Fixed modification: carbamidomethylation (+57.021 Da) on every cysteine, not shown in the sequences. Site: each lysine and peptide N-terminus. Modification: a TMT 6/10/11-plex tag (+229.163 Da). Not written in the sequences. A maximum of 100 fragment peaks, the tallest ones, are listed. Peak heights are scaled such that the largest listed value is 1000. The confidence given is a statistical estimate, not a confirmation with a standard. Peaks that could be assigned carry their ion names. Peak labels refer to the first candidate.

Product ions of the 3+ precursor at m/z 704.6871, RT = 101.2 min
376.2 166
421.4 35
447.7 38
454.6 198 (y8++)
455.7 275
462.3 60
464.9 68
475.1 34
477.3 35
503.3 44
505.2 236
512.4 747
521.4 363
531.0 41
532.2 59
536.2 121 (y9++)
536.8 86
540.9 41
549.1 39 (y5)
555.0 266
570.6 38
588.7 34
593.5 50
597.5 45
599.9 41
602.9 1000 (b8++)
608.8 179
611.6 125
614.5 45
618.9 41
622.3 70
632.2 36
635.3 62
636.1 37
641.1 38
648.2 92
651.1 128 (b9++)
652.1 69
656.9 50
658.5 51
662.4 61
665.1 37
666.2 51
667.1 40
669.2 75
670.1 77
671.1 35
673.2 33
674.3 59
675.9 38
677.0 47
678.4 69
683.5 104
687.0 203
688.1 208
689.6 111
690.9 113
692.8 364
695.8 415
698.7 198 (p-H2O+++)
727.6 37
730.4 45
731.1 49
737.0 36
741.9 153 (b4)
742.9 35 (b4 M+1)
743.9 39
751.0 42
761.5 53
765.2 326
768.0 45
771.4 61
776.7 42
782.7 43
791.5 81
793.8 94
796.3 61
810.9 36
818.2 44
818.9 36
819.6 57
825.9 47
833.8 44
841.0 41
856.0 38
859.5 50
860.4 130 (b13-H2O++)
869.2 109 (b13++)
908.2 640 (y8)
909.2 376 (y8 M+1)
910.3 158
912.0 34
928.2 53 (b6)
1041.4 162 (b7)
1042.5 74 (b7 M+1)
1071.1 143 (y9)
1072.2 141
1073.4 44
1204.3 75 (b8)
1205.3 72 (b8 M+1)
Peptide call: DSFYVSLYPDFSSLSR [90%]
Modifications: only the fixed ones
Chemical formula: C95[13C]4H143N20[15N]O30
Calculated monoisotopic mass: 2111.0414 Da
Intensity explained: 33%
From protein: Glutamate receptor ionotropic, kainate 2 (Grik2, P39087)
Measured neutral mass: 2111.039 Da

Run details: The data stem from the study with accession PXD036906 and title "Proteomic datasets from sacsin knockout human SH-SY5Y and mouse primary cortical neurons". The sample originates from Mus musculus. Cleaved with trypsin. The method of fragmentation was CID. MS2 resolution: low (0.5 m/z tolerance).